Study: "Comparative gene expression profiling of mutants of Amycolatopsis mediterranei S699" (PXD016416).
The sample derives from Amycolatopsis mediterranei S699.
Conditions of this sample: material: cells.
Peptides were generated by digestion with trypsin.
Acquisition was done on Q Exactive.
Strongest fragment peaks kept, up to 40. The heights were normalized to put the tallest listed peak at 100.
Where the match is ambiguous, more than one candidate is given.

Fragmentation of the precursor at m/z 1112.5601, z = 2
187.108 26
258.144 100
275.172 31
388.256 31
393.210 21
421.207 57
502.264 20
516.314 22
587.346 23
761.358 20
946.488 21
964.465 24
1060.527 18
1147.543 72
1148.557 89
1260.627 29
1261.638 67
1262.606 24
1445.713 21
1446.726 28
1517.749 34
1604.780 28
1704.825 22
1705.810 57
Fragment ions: 275.172 [y3+ +GAK], 388.256 [y4+ +L], 516.314 [y5+ +Q], 587.346 [y6+ +A], 1060.527 [y10+], 1147.543 [y11+ +S], 1260.627 [y12+ +L], 1445.713 [y14+ +NA], 1704.825 [y17+ +TSA], 187.108 [b2+ +SV], 258.144 [b3+ +A], 421.207 [b4+ +Y], 964.465 [b10+], 502.264 [b5-H2O+], 1262.606 [b13-NH3+], 393.210 [a4+], 1446.726 [y14+ iso1]
Candidates, best first:
1. SVAYVTSANALSDEQTAQLGAK (confidence 99%)
PTMs: none; Molecular formula: C94H154N26O36; Calculated mass: 2223.1019 Da; Precursor mass error: +1.7 ppm; Intensity explained: 64%; Protein: ATP synthase subunit delta (atpH, A0A9R0P4Z2); Location: 203-224; Observed mass: 2223.106 Da; Order not shown by the fragments: S1-V2, T6-A8, N9-A10, D13-T16, G20-K22